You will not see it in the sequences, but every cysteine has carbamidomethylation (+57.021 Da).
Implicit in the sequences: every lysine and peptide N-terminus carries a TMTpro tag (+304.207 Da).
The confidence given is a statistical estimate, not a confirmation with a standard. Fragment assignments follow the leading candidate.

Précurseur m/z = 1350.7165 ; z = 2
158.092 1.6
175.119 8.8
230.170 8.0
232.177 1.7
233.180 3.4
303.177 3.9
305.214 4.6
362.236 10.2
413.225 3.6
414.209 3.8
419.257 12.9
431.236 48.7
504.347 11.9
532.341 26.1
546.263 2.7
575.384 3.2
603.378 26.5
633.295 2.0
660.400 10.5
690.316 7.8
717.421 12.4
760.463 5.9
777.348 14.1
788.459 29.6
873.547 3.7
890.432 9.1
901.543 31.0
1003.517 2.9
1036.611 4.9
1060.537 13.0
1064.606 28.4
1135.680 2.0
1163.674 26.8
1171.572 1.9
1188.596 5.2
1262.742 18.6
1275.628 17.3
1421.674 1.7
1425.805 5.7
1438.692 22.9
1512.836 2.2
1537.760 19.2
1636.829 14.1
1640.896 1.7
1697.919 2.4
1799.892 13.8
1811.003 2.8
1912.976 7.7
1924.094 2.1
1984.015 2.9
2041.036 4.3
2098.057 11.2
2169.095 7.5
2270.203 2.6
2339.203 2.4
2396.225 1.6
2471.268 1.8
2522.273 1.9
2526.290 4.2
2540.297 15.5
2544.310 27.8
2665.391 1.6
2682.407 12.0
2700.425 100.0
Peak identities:
175.119,y1 +R
303.177,y3 +GA
431.236,y4 +Q
546.263,y5 +D
633.295,y6 +S
690.316,y7 +G
777.348,y8 +S
890.432,y9 +L
1003.517,y10 +L
1060.537,y11 +G
1188.596,y12 +Q
1275.628,y13 +S
1438.692,y14 +Y
1537.760,y15 +V
1636.829,y16 +V
1799.892,y17 +Y
1912.976,y18 +L
1984.015,y19 +A
2041.036,y20 +G
2098.057,y21 +G
2169.095,y22 +A
2339.203,y24 +GL
362.236,b1 +G
419.257,b2 +G
532.341,b3 +L
603.378,b4 +A
660.400,b5 +G
717.421,b6 +G
788.459,b7 +A
901.543,b8 +L
1064.606,b9 +Y
1163.674,b10 +V
1262.742,b11 +V
1425.805,b12 +Y
1512.836,b13 +S
1640.896,b14 +Q
1697.919,b15 +G
1811.003,b16 +L
1924.094,b17 +L
2270.203,b21
158.092,y1-NH3
413.225,y4-H2O
414.209,y4-NH3
1171.572,y12-NH3
1421.674,y14-NH3
504.347,a3
575.384,a4
760.463,a7
873.547,a8
1036.611,a9
1135.680,a10
2700.425,p
305.214,tag ion
Leading candidate: GGLAGGALYVVYSQGLLSGSDQGAR (very high)
Formula: C112[13C]7H191N31[15N]2O38
Calculated mass: 2699.4203 Da
Matched intensity: 89%
Bond coverage: 23 of 24
Protein: MICOS complex subunit MIC13 (CUNH19orf70, A0A9F2R9T9)
Protein's organism: Python bivittatus
Observed mass: 2699.418 Da
Residues the ladder does not order: G23-A24

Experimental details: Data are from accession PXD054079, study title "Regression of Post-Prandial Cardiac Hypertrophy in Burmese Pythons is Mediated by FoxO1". This sample is of Python bivittatus origin. Proteins were digested with trypsin. What were the spectra measured on? Q Exactive HF-X. Fragments with a clear isotope pattern were recalculated as singly charged ions.